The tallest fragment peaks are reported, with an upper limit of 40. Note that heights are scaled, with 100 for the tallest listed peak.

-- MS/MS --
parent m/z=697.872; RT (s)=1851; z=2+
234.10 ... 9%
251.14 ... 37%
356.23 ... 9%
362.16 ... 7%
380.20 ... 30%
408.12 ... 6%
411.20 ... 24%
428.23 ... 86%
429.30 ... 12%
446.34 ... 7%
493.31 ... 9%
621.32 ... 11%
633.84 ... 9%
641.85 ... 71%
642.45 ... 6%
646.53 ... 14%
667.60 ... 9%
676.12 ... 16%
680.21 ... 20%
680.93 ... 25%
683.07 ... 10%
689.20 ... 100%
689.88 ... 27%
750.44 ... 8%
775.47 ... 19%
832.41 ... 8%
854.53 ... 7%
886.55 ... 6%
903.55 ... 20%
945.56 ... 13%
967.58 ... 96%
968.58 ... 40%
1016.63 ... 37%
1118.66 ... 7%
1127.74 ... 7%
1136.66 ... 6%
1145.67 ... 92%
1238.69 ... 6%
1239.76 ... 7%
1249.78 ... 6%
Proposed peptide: RVGDLGSFISTSR, probability 0.90
PTMs: none
Protein: Uncharacterized protein (Tb07.28B13.610, Q57WG1)
Species: Trypanosoma brucei
Annotation: [(411.20, "b4-NH3"), (428.23, "b4"), (429.30, "b4 iso1"), (689.20, "precursor-H2O(2+)"), (832.41, "b8"), (854.53, "y8"), (945.56, "b9"), (967.58, "y9"), (968.58, "y9 iso1"), (1238.69, "y12")]

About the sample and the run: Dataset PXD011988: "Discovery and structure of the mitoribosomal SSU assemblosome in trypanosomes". The sample was sourced from Trypanosoma brucei brucei TREU927. Sample details: strain: TREU927; material: affinity-purified mitoribosomal small subunit assembly intermediate. The protease used was trypsin. Instrument for these spectra: LTQ Orbitrap Elite. Fragment masses are of low resolution, good to about 0.5 m/z.